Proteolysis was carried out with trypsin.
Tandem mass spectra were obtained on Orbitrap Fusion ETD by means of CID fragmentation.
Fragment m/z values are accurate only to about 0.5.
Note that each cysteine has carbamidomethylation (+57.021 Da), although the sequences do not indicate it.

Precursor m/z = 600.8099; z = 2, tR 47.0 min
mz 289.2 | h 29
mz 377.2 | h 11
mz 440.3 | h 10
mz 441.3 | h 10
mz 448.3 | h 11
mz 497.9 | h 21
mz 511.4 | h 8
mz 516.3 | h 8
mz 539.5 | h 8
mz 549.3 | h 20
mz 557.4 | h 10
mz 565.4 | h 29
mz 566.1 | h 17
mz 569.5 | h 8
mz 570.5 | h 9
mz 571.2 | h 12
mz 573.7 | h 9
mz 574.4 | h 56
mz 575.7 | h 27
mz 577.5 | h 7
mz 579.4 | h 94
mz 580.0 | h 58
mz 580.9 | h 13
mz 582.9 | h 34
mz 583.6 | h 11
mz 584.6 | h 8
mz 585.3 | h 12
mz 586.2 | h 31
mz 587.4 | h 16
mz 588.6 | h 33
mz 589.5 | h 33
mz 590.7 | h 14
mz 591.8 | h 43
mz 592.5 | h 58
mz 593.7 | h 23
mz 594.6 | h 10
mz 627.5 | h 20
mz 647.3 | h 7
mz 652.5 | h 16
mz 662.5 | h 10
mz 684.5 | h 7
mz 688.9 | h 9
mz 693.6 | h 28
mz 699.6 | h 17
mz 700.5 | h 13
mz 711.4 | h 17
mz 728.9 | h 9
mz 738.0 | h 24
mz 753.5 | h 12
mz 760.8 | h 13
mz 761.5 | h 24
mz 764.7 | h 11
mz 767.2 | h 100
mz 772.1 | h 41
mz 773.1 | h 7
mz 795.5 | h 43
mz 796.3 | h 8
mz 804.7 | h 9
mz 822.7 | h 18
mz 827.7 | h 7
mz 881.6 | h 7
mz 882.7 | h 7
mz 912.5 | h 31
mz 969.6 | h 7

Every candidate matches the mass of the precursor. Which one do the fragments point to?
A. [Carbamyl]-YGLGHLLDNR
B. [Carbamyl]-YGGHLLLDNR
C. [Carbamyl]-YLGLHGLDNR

It is C, [Carbamyl]-YLGLHGLDNR.

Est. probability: 85%
Matched peaks:
y2: 289.2
b3: 377.2
y9^2+: 497.9
y5-17: 557.4
y5: 574.4
prec-18^2+: 591.8
b5: 627.5
b6: 684.5
y6: 711.4
y8: 881.6
b8: 912.5